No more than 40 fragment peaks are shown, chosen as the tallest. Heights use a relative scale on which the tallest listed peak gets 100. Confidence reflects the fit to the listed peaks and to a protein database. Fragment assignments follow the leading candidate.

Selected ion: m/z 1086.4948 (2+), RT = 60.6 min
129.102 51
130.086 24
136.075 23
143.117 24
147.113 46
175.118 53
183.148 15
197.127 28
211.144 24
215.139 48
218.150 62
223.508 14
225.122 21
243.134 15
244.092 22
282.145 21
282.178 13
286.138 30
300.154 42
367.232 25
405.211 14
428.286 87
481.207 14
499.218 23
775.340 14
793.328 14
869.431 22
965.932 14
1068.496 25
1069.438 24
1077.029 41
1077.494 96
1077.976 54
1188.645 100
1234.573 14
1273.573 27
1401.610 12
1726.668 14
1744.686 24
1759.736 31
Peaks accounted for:
- 147.11: y_1
- 218.15: y_2
- 428.29: y_4
- 1273.57: y_11
- 1759.74: y_15
- 243.13: b_2
- 300.15: b_3
- 1744.69: b_15
- 129.10: y_1-H2O
- 130.09: y_1-NH3
- 225.12: b_2-H2O
- 282.15: b_3-H2O
- 1726.67: b_15-H2O
- 215.14: a_2
- 1077.49: precursor-H2O++
- 1077.98: precursor-NH3++
- 183.15: internal-PL-CO
- 211.14: internal-PL
- 244.09: internal-NE
- 282.18: internal-PLA
- 286.14: internal-TSP
Peptide call: EIGINEDQFQEAC[+57.0215]TSPLAK plus a sodium ion in place of a proton (+21.982 Da), site not determined
Confidence: tentative, 40%
Observed mass: 2170.975 Da

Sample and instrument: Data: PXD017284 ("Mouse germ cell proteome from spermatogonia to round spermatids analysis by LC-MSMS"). Sampled organism(s): Mus musculus. Conditions of this sample: material: male germ cells; time: round spermatids; fraction: fraction 1. Proteins were subjected to digestion with trypsin. Acquired on Q Exactive HF with HCD.